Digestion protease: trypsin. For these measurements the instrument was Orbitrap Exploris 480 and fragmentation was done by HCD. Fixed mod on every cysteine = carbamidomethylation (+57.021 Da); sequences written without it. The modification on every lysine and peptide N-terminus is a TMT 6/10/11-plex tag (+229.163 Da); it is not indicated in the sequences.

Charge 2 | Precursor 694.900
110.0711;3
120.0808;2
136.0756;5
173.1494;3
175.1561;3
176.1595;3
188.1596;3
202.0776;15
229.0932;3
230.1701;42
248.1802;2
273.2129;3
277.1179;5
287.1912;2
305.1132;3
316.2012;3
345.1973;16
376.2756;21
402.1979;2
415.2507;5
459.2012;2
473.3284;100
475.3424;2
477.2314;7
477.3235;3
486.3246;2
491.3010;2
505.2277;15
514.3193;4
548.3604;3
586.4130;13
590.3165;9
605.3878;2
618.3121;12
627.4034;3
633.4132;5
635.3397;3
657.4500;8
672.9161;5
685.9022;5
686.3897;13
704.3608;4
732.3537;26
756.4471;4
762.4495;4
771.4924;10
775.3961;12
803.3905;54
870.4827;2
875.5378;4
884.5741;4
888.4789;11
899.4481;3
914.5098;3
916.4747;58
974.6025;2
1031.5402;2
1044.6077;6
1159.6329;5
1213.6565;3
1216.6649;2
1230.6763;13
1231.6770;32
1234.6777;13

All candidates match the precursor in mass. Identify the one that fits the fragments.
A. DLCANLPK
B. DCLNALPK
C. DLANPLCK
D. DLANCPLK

Result: B, DCLNALPK. Totals of matched b and y ions: 9 for A, 13 for B, 3 for C and 5 for D.

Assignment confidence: 99%
Peaks accounted for:
230.1701 whole tag
345.1973 b1
376.2756 y1
459.2012 internal-CLNA
473.3284 y2
477.2314 a2
505.2277 b2
586.4130 y3
590.3165 a3
618.3121 b3
657.4500 y4
685.9022 parent-H2O++
686.3897 parent-NH3++
704.3608 a4
732.3537 b4
771.4924 y5
775.3961 a5
803.3905 b5
884.5741 y6
888.4789 a6
899.4481 b6-NH3
916.4747 b6
1044.6077 y7
Likely co-fragmented peptide: GQVLEGTVK (2+, m/z 694.93): b2 415.2507, y2 475.3424, b3 514.3193, b4 627.4034, y4 633.4132, b5 756.4471, y6 875.5378, b7 914.5098, y7 974.6025